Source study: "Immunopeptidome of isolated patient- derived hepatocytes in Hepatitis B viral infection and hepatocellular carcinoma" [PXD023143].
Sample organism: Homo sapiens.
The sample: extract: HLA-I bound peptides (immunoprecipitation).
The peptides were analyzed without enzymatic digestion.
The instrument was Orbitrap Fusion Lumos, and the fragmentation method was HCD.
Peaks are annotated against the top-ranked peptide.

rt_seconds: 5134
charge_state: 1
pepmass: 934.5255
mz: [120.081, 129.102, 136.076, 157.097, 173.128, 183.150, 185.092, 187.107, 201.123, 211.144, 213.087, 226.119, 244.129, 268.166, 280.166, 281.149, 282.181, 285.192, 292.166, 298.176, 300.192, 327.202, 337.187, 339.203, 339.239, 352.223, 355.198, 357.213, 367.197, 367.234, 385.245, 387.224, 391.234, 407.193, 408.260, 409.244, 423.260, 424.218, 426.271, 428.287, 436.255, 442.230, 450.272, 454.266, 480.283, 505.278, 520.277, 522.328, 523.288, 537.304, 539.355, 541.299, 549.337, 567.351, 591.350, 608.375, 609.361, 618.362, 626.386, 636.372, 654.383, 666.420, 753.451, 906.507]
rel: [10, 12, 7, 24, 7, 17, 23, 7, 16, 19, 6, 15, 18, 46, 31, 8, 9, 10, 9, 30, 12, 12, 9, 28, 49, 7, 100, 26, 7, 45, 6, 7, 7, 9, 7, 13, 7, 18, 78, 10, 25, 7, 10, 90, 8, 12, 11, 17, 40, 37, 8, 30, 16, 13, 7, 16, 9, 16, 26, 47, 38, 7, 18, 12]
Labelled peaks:
281.149,y2 +VY
185.092,b2 +SP
298.176,b3 +L
355.198,b4 +G
454.266,b5 +V
541.299,b6 +S
654.383,b7 +L
753.451,b8 +V
337.187,b4-H2O
436.255,b5-H2O
523.288,b6-H2O
636.372,b7-H2O
157.097,a2
327.202,a4
426.271,a5
626.386,a7
226.119,int. GVS-H2O
244.129,int. GVS
268.166,int. PLG
282.181,int. VSL-H2O
300.192,int. VSL
357.213,int. LGVS
367.234,int. PLGV
567.351,int. PLGVSL
136.076,imm. Y
Sequence: SPLGVSLVY [99%]
Explained intensity: 61%; Backbone bonds with an ion: 7 of 8; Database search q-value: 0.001; Precursor neutral mass: 933.518 Da